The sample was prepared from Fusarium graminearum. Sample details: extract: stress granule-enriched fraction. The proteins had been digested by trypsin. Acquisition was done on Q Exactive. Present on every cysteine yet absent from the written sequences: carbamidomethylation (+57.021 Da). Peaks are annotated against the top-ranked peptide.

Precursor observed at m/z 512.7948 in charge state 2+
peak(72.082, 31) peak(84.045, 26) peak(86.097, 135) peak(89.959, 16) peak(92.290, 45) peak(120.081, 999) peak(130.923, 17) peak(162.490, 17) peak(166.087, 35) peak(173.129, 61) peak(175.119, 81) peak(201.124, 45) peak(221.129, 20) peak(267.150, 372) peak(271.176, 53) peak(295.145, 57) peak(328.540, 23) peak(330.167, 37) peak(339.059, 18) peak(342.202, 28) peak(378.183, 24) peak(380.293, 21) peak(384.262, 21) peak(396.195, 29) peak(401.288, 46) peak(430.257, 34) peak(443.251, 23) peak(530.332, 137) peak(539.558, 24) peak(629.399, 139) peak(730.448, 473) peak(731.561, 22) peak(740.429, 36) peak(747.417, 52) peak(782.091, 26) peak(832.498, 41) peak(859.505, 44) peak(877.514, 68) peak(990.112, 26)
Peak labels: 120.08 = imm. F | 730.45 = y6 | 267.15 = a2 | 629.40 = y5 | 530.33 = y4 | 86.10 = imm. L/I | 175.12 = y1 | 877.51 = y7 | 173.13 = internal-TV-CO | 295.15 = b2 | 271.18 = y2-NH3 | 401.29 = y3 | 201.12 = internal-TV | 859.51 = y7-H2O | 330.17 = internal-TVE | 430.26 = y7-H2O(2+) | 72.08 = imm. V | 396.20 = b3 | 342.20 = internal-VEL | 84.05 = imm. E-H2O | 378.18 = b3-H2O | 443.25 = internal-TVEL | 384.26 = y3-NH3
Top hit: FFTVELIR, secure, 99%
Modified residues: none | Formula: C50H77N11O12 | Calculated mass: 1023.5753 Da | Explained intensity: 87% | Bonds covered: 6 of 7 | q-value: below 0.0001 | Observed mass: 1023.575 Da | Order not fixed by the main ion series: none